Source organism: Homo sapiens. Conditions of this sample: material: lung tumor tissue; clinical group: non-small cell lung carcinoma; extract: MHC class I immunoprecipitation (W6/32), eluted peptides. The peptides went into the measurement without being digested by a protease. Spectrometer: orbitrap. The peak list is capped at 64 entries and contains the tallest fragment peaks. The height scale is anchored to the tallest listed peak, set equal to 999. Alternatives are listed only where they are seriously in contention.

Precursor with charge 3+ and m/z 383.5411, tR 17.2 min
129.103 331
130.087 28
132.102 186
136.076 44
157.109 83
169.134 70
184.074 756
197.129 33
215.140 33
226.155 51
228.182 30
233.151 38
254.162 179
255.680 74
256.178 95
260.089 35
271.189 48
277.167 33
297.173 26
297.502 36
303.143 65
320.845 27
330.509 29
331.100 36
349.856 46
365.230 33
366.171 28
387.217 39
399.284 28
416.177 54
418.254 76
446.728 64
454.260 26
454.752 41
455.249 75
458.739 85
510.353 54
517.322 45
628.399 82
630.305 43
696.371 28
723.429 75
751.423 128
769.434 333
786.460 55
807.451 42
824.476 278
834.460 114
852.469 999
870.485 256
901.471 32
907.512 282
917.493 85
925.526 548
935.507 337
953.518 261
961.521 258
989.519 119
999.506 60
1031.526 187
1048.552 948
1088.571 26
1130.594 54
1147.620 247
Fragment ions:
132.102  y1 +L
233.151  y2 +T
254.162  b2 +RP
510.353  b4 +KK
255.680  b4^2
769.434  b7 +SGD
458.739  b8^2 +M[+15.9949]
215.140  y2-18
365.230  b3-17
751.423  b7-18
852.469  b8-64
953.518  b9-64
999.506  b9-18
Match: RPKKSGDM[+15.9949]TL
Confidence: probable, 90%
Modifications: oxidation on M8 | Formula: C47H85N15O16S | Calculated monoisotopic mass: 1147.6019 Da | Precursor error: -0.4 ppm | Matched intensity: 28% | Cleavages seen: 5 of 9 | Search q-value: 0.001 | From protein: Biorientation of chromosomes in cell division protein 1-like 1 (BOD1L1, Q8NFC6) | Residues: 1104-1113 | Species: Homo sapiens | Order not shown by the fragments: R1-P2, S5-D7